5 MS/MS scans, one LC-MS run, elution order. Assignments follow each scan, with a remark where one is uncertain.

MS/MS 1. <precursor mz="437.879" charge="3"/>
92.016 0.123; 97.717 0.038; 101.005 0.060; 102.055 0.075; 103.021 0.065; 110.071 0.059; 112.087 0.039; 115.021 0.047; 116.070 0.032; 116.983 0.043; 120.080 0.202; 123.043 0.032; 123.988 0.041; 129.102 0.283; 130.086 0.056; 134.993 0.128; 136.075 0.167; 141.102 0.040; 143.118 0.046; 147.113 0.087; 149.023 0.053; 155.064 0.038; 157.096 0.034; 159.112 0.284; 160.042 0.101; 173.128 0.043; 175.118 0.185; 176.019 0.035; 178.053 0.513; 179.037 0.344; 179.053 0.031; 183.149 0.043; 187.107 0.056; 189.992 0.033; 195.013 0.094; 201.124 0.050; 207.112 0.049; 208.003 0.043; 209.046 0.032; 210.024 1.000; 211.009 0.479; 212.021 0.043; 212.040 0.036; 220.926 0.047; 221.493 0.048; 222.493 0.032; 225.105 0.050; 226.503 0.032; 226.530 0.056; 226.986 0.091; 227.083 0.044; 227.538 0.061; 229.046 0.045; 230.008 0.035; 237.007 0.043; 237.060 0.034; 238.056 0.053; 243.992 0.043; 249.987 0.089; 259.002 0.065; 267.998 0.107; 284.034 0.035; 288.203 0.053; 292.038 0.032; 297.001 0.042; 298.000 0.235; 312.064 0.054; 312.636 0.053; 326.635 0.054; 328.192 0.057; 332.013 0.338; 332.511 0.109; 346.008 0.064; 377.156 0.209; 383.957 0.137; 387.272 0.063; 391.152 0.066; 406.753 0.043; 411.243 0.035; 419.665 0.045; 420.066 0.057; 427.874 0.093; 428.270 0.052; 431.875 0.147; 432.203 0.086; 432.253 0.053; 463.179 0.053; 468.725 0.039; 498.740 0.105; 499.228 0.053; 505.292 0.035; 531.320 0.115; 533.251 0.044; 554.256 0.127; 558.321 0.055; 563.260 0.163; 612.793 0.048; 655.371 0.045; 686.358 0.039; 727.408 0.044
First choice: SVEGLQEGSVLR with a calcium ion in place of two protons (+37.947 Da); the site is not settled
Estimated probability: 0.60
Measured neutral mass: 1310.615 Da
Fragment ions: a2+ (159.112) | y1+ (175.118) | y10++ (563.260) | parent-H2O+++ (431.875) | y10-H2O++ (554.256) | y5+ (531.320) | y9++ (498.740) | parent-NH3+++ (432.203) | immonium E (102.055) | y3+ (387.272) | b2+ (187.107) | y2+ (288.203) | y11++ (612.793) | immonium R-NH3 (112.087)

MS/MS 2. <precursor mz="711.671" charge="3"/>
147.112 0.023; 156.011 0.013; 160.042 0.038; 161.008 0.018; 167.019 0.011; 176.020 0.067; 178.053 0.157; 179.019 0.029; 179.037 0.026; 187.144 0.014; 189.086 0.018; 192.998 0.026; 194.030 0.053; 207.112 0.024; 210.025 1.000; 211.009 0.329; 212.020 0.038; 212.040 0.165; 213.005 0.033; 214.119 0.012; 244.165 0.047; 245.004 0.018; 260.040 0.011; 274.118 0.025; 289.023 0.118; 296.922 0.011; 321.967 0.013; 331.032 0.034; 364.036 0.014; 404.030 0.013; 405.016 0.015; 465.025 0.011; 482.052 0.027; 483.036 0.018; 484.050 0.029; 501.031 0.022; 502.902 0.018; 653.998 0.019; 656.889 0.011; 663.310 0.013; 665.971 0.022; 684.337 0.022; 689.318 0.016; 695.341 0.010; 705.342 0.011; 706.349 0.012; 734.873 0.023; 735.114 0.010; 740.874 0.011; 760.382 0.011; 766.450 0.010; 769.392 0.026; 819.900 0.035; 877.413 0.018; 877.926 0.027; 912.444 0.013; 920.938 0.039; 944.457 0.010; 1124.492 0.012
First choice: GSFSDTGLGDGKMKSDSFAPK isolated at M+1
Estimated probability: 0.90
Modified residues: none
Molecular formula: C91H142N24O33S
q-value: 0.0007
Measured neutral mass: 2131.991 Da (M+1 peak)
Fragment ions: y2+ (244.165) | y18++ (920.938) | y16++ (819.900) | y15++ (769.392) | b3-H2O+ (274.118) | y1+ (147.112) | y13++ (684.337) | y17++ (877.413) | y18-NH3++ (912.444) | y15-H2O++ (760.382) | y14++ (740.874) | parent-H2O+++ (705.342)

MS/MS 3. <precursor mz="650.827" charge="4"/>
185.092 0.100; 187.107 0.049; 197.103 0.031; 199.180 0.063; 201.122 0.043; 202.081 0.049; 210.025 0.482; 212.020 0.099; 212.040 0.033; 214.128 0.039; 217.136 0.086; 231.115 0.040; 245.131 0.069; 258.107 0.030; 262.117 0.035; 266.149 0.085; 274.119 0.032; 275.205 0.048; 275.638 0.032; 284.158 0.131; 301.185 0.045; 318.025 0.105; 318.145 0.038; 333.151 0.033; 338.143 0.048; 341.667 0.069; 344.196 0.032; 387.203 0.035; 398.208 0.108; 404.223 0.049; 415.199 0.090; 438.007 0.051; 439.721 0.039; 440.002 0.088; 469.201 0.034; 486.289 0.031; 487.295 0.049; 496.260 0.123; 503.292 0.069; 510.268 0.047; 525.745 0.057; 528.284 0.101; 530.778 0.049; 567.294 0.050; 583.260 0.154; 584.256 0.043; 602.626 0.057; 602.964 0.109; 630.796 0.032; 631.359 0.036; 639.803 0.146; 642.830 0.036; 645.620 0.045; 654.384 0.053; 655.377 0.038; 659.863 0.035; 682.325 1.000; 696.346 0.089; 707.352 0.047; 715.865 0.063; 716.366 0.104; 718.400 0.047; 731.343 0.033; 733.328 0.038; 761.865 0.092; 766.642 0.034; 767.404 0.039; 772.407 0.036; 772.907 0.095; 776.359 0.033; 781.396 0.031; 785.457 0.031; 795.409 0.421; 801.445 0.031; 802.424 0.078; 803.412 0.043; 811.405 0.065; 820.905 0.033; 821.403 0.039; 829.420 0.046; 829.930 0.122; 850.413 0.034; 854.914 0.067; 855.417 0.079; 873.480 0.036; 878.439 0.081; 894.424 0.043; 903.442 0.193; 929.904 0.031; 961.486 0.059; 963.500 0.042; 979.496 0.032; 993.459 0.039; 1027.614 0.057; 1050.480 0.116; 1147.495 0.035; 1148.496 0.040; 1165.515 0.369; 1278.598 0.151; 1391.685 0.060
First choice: GRPNAADLPSVMLLN[+0.9840]GDC[+57.0215]SENLKK
Estimated probability: 0.99
Modified residues: deamidation on N15 and carbamidomethylation on C18
Molecular formula: C108H182N32O38S2
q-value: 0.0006
Measured neutral mass: 2599.279 Da
Fragment ions: b7+ (682.325) | b8+ (795.409) | y10+ (1165.515) | y16++ (903.442) | y10++ (583.260) | y11+ (1278.598) | y11++ (639.803) | b6++ (284.158) | b5+ (496.260) | y9+ (1050.480) | y16+++ iso1 (602.964) | b8++ (398.208) | int(PSVML) (528.284) | int(PS) (185.092) | y13++ (761.865) | int(PSVM) (415.199) | y12++ (696.346) | int(ML-CO) (217.136) | y7+ (878.439) | y15++ iso1 (855.417) | int(ML) (245.131) | b7++ (341.667) | y15++ (854.914) | y14++ (811.405) | y12+ (1391.685) | b10-H2O+ (961.486) | y16+++ (602.626) | y9++ (525.745) | b6+ (567.294) | int(SV) (187.107) | b11-H2O++ (530.778) | y2+ (275.205) | y6+ (718.400) | y16-H2O++ (894.424) | int(VM) (231.115) | y10-NH3+ (1148.496) | y8+ (993.459) | b2+ (214.128) | y7++ (439.721) | int(SVM) (318.145) | y10-H2O+ (1147.495) | int(PNAAD) (469.201) | b7-NH3++ (333.151) | b6-NH3++ (275.638) | b10+ (979.496) | y11-H2O++ (630.796) | b2-NH3+ (197.103) | int(AAD) (258.107)

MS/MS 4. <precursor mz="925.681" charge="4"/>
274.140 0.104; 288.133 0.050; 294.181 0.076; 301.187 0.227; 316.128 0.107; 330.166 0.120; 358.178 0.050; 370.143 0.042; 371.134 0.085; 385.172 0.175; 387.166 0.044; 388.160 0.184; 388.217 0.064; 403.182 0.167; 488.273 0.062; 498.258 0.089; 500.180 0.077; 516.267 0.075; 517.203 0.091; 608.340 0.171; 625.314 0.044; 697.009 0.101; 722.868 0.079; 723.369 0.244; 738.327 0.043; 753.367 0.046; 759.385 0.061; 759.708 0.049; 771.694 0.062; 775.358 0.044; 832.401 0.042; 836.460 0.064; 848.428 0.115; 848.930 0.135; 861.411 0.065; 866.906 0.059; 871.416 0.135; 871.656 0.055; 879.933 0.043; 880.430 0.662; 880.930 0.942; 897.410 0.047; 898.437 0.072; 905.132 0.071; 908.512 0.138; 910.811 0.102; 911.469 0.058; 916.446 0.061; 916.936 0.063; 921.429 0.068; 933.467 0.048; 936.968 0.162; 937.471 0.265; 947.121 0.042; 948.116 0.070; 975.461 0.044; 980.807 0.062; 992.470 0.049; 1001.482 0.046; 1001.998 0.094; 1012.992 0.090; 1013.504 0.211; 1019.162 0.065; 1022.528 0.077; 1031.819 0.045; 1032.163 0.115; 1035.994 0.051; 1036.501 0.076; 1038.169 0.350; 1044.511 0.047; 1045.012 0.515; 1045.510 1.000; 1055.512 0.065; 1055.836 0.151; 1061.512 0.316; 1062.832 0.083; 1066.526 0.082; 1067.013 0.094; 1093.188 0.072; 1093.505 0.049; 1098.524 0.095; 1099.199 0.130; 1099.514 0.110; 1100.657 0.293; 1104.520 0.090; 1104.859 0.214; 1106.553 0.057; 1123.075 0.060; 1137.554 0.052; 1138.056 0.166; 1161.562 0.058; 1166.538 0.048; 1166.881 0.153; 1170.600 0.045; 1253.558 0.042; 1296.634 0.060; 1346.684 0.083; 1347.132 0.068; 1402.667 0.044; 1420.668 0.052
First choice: SNWEAGN[+0.9840]TFTC[+57.0215]SVLHEGLHNHHTEKSLSHSPGK
Estimated probability: 0.45
Other possibilities: SNWEAGNTFTC[+57.0215]SVLHEGLHN[+0.9840]HHTEKSLSHSPGK (0.10); SNWEAGNTFTC[+57.0215]SVLHEGLHNHHTEKSLSHSPGK isolated at M+1 (0.10)
Measured neutral mass: 3698.695 Da
Fragment ions under the best match: y28+++ (1038.169) | y3+ (301.187) | y30+++ (1104.859) | b3+ (388.160) | y31+++ (1166.881) | y15++ iso1 (848.930) | y15++ (848.428) | b4+ (517.203) | b3-NH3+ (371.134) | y19++ (1066.526) | y13++ (722.868) | b4-NH3+ (500.180) | parent-NH3++++ (921.429) | y27+++ (1019.162) | y4+ (388.217) | y26+++ (980.807) | y20++ (1123.075) | y17++ (933.467) | y11+ (1170.600) | y25+++ (947.121)

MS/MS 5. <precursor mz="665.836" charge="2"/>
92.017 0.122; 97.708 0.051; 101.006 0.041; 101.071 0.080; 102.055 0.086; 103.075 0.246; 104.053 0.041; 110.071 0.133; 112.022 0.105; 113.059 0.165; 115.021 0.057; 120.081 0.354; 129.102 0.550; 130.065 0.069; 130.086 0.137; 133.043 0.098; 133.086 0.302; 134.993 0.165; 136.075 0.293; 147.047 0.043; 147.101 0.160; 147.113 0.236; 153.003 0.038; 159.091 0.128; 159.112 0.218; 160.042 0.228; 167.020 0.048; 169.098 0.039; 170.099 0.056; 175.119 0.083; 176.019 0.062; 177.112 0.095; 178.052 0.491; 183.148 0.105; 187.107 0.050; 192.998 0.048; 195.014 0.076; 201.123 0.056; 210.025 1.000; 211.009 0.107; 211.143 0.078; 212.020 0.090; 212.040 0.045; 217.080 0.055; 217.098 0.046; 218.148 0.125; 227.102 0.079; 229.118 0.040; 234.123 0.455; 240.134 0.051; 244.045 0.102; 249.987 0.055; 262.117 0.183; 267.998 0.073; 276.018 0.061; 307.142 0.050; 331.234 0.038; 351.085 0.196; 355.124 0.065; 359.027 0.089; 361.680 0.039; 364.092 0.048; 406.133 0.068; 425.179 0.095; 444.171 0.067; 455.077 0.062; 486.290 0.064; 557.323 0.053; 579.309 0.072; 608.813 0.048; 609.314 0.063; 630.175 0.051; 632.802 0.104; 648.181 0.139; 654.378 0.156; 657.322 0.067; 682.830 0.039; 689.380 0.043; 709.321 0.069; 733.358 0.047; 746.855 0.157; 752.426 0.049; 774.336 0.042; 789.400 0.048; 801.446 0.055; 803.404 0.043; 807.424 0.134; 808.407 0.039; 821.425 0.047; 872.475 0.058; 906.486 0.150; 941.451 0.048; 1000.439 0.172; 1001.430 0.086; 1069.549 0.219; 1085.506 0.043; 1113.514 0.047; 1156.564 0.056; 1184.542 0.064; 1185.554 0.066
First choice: NFYVEVPELAK, carrying a sodium ion in place of a proton (+21.982 Da) at an undetermined site
Estimated probability: 0.90
Measured neutral mass: 1329.657 Da
Fragment ions: y1-H2O+ (129.102) | a2+ (234.123) | immonium F (120.081) | immonium Y (136.075) | y1+ (147.113) | y9+ (1069.549) | b2+ (262.117) | b8+ (1000.439) | y8+ (906.486) | y1-NH3+ (130.086) | y7+ (807.424) | y2+ (218.148) | b3+ (425.179) | immonium E (102.055) | y5+ (579.309) | parent-NH3++ (657.322) | b10+ iso1 (1185.554) | b10+ (1184.542) | y10++ iso1 (609.314) | a10+ (1156.564) | y2-NH3+ (201.123) | y7-H2O+ (789.400) | y10++ (608.813) | b9+ (1113.514) | y3+ (331.234)

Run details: The study covers Homo sapiens and Mus musculus. The enzyme used for digestion was trypsin. The measurements were made on Q Exactive.